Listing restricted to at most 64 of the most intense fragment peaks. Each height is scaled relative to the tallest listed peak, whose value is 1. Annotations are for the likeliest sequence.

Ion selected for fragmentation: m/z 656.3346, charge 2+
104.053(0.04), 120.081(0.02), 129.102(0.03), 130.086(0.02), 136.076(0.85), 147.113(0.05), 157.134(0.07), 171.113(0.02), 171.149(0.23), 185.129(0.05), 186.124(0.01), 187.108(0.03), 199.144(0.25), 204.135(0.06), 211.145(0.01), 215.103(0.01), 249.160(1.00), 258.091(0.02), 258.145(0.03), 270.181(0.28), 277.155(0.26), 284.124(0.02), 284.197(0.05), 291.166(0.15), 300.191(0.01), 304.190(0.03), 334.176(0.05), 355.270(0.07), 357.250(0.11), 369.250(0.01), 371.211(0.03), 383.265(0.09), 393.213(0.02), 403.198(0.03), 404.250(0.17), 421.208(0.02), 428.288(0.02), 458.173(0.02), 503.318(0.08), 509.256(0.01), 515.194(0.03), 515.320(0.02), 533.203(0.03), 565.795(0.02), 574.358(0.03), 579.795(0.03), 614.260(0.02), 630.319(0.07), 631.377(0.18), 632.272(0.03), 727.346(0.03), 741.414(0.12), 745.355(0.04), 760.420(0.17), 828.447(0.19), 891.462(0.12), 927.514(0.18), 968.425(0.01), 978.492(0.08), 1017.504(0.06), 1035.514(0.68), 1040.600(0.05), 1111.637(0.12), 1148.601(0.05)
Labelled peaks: 249.16 -> a_2; 136.08 -> imm(Y); 1035.51 -> y_11; 277.16 -> b_2; 631.38 -> y_7; 404.25 -> y_4; 760.42 -> y_8; 291.17 -> y_3; 891.46 -> y_9; 503.32 -> y_5; 978.49 -> y_10; 1017.50 -> y_11-H2O; 204.14 -> y_2; 334.18 -> b_3; 284.20 -> int. AVL; 147.11 -> y_1; 1148.60 -> y_12; 104.05 -> imm(M); 187.11 -> y_2-NH3; 258.15 -> int. LGS; 574.36 -> y_6; 129.10 -> y_1-H2O; 403.20 -> b_4-H2O; 130.09 -> y_1-NH3; 171.11 -> int. LG; 421.21 -> b_4; 393.21 -> a_4; 565.80 -> y_12-H2O²⁺; 509.26 -> y_11-H2O²⁺; 186.12 -> y_2-H2O; 300.19 -> int. VLS
Assignment: YLGSMEGAVLSGK, probability 0.99
Mods: none
Theoretical neutral mass: 1310.6540 Da
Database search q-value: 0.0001
Protein match: Phytoene dehydrogenase (pds, P29273)
Protein positions: 435-447
Probably co-isolated: VVAIVSPESAPIK, charge 2, m/z 655.39; its peaks: 199.14 -> b_2; 270.18 -> b_3; 357.25 -> y_3; 383.27 -> b_4; 428.29 -> y_4; 515.32 -> y_5; 741.41 -> y_7; 828.45 -> y_8; 927.51 -> y_9; 1040.60 -> y_10; 1111.64 -> y_11

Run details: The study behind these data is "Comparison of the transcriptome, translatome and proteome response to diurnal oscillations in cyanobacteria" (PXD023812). The material is from Synechocystis sp. PCC 6803 substr. GT-I. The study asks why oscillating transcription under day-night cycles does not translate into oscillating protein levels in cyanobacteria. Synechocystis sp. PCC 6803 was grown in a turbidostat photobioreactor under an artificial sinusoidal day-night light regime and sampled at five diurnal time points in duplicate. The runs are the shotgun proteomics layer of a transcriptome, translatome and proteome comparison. Sample conditions: strain: PCC 6803 substrain GT-I; material: cells; medium: BG-11; setting: turbidostat photobioreactor, artificial day-night light regime, 7% CO2. The protein sample was treated with trypsin for digestion. Spectra from Q Exactive HF, fragmentation method HCD.